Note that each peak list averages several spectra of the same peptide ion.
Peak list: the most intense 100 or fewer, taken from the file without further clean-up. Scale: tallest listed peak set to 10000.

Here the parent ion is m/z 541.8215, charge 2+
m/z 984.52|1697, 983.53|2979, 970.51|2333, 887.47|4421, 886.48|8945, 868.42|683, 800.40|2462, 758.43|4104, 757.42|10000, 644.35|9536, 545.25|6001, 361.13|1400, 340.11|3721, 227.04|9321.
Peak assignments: 361.13 y2+ +WR, 545.25 y4+ +AI, 644.35 y5+ +V, 757.42 y6+ +I, 886.48 y7+ +E, 983.53 y8+ +P, 868.42 y7-H2O+, 758.43 y6+ iso1, 887.47 y7+ iso1, 984.52 y8+ iso1
Sequences that fit:
  VPEIVAIWR (99%)
Modifications: none
Cleavages seen: 6 of 8

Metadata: This one is from Zea mays. Ions fragmented via HCD. Fragment masses are of low resolution, good to about 0.5 m/z.